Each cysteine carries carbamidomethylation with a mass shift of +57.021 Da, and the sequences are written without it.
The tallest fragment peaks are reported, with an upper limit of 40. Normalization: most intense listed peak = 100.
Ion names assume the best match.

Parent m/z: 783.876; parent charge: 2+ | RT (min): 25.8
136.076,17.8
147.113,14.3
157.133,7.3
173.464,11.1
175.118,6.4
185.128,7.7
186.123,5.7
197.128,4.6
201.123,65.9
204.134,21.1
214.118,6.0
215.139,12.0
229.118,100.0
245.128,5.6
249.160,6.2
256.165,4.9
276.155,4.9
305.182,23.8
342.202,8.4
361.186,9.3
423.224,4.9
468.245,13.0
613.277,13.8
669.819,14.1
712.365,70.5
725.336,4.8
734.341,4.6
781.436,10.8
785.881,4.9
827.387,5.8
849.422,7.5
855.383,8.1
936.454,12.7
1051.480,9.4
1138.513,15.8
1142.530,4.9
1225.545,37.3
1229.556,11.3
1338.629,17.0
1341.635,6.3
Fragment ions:
147.113: y_1 +K
204.134: y_2 +G
305.182: y_3 +T
468.245: y_4 +Y
712.365: y_6 +PF
849.422: y_7 +H
936.454: y_8 +S
1051.480: y_9 +D
1138.513: y_10 +S
1225.545: y_11 +S
613.277: y_11++
1338.629: y_12 +I
669.819: y_12++
734.341: y_13++ +E
229.118: b_2 +VE
342.202: b_3 +I
855.383: b_8
186.123: y_2-H2O
725.336: y_13-H2O++
201.123: a_2
827.387: a_8
245.128: internal PF
136.076: imm. Y
Proposed peptide: VEISSDSHPFYTGK
How sure: 99%
Close rivals: n/a
PTMs: none
Molecular formula: C70H103N17O24

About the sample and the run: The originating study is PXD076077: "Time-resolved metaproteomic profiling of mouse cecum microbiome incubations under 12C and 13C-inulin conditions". Peptides were produced with trypsin as the protease. Peptides were fragmented with HCD and the spectra were recorded on Orbitrap Fusion.